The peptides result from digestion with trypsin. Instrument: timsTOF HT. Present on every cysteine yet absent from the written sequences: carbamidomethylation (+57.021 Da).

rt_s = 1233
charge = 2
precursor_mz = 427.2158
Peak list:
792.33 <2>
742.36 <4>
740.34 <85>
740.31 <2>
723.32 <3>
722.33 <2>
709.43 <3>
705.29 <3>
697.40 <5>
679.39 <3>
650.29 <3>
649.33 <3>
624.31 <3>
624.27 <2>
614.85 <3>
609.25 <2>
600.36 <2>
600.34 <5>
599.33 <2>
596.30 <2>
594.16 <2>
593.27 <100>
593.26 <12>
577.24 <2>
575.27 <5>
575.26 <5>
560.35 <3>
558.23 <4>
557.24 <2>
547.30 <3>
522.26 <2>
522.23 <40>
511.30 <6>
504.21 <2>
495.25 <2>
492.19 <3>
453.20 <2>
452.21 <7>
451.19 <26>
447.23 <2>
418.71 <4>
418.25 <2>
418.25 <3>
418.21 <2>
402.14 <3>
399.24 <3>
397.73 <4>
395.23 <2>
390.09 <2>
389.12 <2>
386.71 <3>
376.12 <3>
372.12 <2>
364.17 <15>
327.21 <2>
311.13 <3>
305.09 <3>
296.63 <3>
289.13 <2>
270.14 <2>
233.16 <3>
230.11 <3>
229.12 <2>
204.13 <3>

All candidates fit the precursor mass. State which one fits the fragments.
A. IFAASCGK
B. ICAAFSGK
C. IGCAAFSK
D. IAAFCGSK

IFAASCGK, labeled A. How many b and y ions match? 6 for A, 2 for B, 1 for C and 2 for D.

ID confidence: 99%
Interpreted peaks:
364.17: y3+
451.19: y4+
522.23: y5+
593.27: y6+
740.34: y7+
650.29: b6+
504.21: y5-H2O+
575.26: y6-H2O+
722.33: y7-H2O+
723.32: y7-NH3+
418.21: parent-H2O++